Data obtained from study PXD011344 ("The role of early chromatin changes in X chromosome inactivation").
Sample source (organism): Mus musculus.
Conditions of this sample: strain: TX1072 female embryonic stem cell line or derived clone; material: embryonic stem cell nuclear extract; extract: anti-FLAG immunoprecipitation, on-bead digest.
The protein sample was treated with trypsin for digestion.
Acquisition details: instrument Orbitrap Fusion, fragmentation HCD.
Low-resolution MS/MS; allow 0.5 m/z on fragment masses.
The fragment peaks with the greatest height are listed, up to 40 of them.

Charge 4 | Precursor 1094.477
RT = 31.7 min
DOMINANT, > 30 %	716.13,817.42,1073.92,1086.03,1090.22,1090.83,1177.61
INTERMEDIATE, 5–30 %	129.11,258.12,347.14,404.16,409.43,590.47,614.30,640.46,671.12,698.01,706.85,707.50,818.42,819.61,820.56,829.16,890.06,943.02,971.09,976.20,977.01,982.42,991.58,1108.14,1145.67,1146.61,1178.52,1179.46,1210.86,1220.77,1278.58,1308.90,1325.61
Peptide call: QEKPVNGEDKGDSGVDTQNSEGNADEEDPLGPNC[Dioxidation]YYDKTK - 0.35; anything else - 0.65
Peak annotations:
  1090.22 precursor-H2O++++
  817.42 y6
  716.13 y12++
  818.42 y6 isotope
  409.43 y6++
  1145.67 y20++
  129.11 y1-H2O
  1108.14 b21++
  943.02 b18++
  258.12 b2
  982.42 b28+++